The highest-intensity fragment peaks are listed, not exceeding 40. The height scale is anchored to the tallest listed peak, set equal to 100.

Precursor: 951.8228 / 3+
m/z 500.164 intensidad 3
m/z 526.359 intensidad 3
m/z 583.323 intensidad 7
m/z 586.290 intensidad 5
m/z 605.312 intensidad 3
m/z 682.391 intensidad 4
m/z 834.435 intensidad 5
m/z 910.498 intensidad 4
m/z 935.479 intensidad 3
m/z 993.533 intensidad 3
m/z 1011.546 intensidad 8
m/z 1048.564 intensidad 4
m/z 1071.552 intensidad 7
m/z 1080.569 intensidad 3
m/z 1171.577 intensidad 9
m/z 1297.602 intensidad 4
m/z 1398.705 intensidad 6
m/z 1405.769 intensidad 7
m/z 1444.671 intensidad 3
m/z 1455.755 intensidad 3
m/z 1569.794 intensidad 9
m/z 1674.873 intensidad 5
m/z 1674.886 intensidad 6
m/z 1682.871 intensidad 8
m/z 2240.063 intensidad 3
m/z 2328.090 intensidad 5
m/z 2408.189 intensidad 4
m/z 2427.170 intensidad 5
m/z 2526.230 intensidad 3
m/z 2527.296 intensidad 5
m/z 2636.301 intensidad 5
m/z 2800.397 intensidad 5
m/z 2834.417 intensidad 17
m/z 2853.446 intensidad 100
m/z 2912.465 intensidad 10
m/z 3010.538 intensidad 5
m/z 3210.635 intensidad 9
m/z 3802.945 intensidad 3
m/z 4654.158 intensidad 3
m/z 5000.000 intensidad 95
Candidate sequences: {"TLLVVSHDQSFLDNIC(+57.02)TDVIHLDAK": 0.98}
Error: +3.1 ppm; Explained intensity: 48%; Precursor neutral mass: 2852.447 Da; Order not shown by the fragments: T1-L3, S6-Q9, F11-D13, D18-I20, L22-D23, A24-K25
Fragment annotation: b5 = 526.36; y5 = 583.32; y10^2 = 586.29; b11-H2O^2 = 605.31; y8 = 910.50; b9 = 993.53; y9 = 1011.55; b10 = 1080.57; y10 = 1171.58; y12 = 1398.71; b13 = 1455.76; b14 = 1569.79; b15 = 1682.87; y20 = 2328.09; b21 = 2408.19; y21 = 2427.17; y22 = 2526.23; b23 = 2636.30; parent = 2853.45

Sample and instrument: Sample organism: Adineta vaga. Recorded for this sample: material: whole animal soluble protein extract. Protein digestion was performed with trypsin. The mass spectrometer was timsTOF Pro.